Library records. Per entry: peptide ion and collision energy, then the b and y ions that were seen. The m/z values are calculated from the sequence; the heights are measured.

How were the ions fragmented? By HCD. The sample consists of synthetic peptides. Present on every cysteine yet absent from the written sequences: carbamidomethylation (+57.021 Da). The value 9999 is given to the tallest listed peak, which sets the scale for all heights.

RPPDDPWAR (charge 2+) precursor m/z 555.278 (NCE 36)
picco 175.119: 1700 = y1
picco 246.156: 200 = y2
picco 254.161: 200 = b2
picco 339.664: 100 = b6++
picco 428.701: 200 = y7++
picco 466.241: 1200 = b4
picco 477.227: 600 = y8++
picco 529.288: 9999 = y4
picco 581.268: 6699 = b5
picco 644.315: 600 = y5
picco 678.321: 500 = b6
picco 759.342: 200 = y6
picco 856.395: 600 = y7
picco 864.400: 400 = b7
picco 935.437: 200 = b8
picco 953.448: 900 = y8

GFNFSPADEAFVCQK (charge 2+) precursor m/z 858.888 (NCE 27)
picco 147.113: 100 = y1
picco 205.097: 800 = b2
picco 275.171: 200 = y2
picco 319.140: 2199 = b3
picco 435.202: 1999 = y3
picco 466.208: 700 = b4
picco 534.270: 1000 = y4
picco 553.241: 1300 = b5
picco 582.771: 1500 = y10++
picco 626.287: 600 = y11++
picco 681.339: 900 = y5
picco 752.376: 700 = y6
picco 881.419: 600 = y7
picco 996.445: 700 = y8
picco 1036.437: 100 = b10
picco 1067.483: 600 = y9
picco 1164.535: 9999 = y10
picco 1251.567: 3701 = y11
picco 1398.636: 900 = y12

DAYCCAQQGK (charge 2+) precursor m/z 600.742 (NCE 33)
picco 187.071: 2900 = b2
picco 204.134: 3401 = y2
picco 332.193: 2900 = y3
picco 350.135: 1300 = b3
picco 426.179: 3701 = y7++
picco 507.710: 2700 = y8++
picco 510.165: 900 = b4
picco 531.289: 3601 = y5
picco 691.319: 7797 = y6
picco 851.350: 9999 = y7
picco 1014.413: 3000 = y8

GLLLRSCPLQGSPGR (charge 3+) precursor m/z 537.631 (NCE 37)
picco 165.100: 500 = y3++
picco 171.113: 1600 = b2
picco 175.119: 1999 = y1
picco 232.140: 400 = y2
picco 237.127: 1200 = y5++
picco 284.197: 800 = b3
picco 329.193: 2099 = y3
picco 400.726: 200 = b7++
picco 416.225: 1200 = y4
picco 449.252: 500 = b8++
picco 473.247: 9999 = y5
picco 553.382: 800 = b5
picco 601.305: 8998 = y6
picco 607.807: 1100 = y11++
picco 640.414: 300 = b6
picco 664.349: 3300 = y12++
picco 714.389: 1200 = y7
picco 720.891: 4399 = y13++
picco 800.445: 5400 = b7
picco 811.442: 1400 = y8
picco 897.497: 500 = b8
picco 1010.582: 1200 = b9
picco 1058.505: 300 = y10

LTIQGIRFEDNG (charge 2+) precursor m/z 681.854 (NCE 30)
picco 190.082: 700 = y2
picco 215.139: 4699 = b2
picco 305.109: 600 = y3
picco 456.282: 300 = b4
picco 513.303: 300 = b5
picco 518.246: 400 = y9++
picco 737.321: 2199 = y6
picco 782.488: 1000 = b7
picco 850.405: 1200 = y7
picco 907.427: 9999 = y8
picco 1035.485: 7201 = y9
picco 1058.599: 1100 = b9
picco 1148.569: 3899 = y10
picco 1173.626: 1000 = b10
picco 1249.617: 1000 = y11

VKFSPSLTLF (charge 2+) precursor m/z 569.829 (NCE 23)
picco 166.086: 7997 = y1
picco 228.171: 2400 = b2
picco 279.170: 4699 = y2
picco 375.239: 500 = b3
picco 380.218: 1500 = y3
picco 430.747: 2900 = b8++
picco 462.271: 2300 = b4
picco 487.289: 2199 = b9++
picco 493.302: 200 = y4
picco 559.324: 300 = b5
picco 580.334: 200 = y5
picco 646.356: 500 = b6
picco 677.387: 4199 = y6
picco 759.440: 3000 = b7
picco 764.419: 500 = y7
picco 860.488: 9999 = b8
picco 911.487: 1999 = y8
picco 973.572: 9501 = b9
picco 1039.582: 500 = y9

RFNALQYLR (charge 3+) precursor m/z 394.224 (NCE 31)
picco 175.119: 3000 = y1
picco 288.203: 1200 = y2
picco 304.177: 700 = b2
picco 418.220: 4899 = b3
picco 451.266: 4199 = y3
picco 489.257: 9999 = b4
picco 579.325: 7797 = y4
picco 602.341: 1999 = b5
picco 692.409: 400 = y5
picco 730.399: 300 = b6

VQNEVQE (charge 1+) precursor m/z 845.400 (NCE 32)
picco 228.134: 8598 = b2
picco 276.119: 2600 = y2
picco 342.177: 3899 = b3
picco 375.187: 1400 = y3
picco 471.220: 9999 = b4
picco 570.288: 1700 = b5
picco 698.347: 600 = b6

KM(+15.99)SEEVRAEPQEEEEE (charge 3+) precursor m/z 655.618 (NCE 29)
picco 148.060: 9999 = y1
picco 276.138: 384 = b2
picco 277.103: 1666 = y2
picco 406.146: 384 = y3
picco 438.716: 256 = b7++
picco 474.234: 256 = b8++
picco 492.212: 256 = b4
picco 535.188: 128 = y4
picco 538.756: 4743 = b9++
picco 587.282: 641 = b10++
picco 621.255: 384 = b5
picco 651.311: 5385 = b11++
picco 715.833: 7177 = b12++
picco 720.323: 384 = b6
picco 737.321: 256 = y12++
picco 780.354: 8334 = b13++
picco 844.875: 9359 = b14++
picco 889.342: 384 = y7
picco 909.397: 3845 = b15++
picco 918.876: 769 = y15++
picco 1076.504: 1153 = b9

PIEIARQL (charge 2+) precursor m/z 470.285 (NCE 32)
picco 132.102: 900 = y1
picco 211.144: 1700 = b2
picco 260.160: 300 = y2
picco 340.187: 1000 = b3
picco 416.262: 200 = y3
picco 487.299: 1700 = y4
picco 600.383: 2300 = y5
picco 729.425: 9999 = y6
picco 808.468: 200 = b7
picco 842.509: 3899 = y7

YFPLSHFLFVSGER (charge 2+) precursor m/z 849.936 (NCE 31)
picco 175.119: 400 = y1
picco 311.139: 1100 = b2
picco 361.183: 200 = y3
picco 408.192: 300 = b3
picco 448.215: 600 = y4
picco 546.285: 1000 = y9++
picco 547.283: 600 = y5
picco 589.801: 1500 = y10++
picco 646.343: 400 = y11++
picco 694.352: 1500 = y6
picco 694.870: 9999 = y12++
picco 745.367: 200 = b6
picco 768.404: 1200 = y13++
picco 807.436: 2199 = y7
picco 892.435: 200 = b7
picco 954.504: 3100 = y8
picco 1005.519: 100 = b8
picco 1091.563: 1999 = y9
picco 1178.595: 2400 = y10
picco 1291.679: 700 = y11
picco 1388.732: 2500 = y12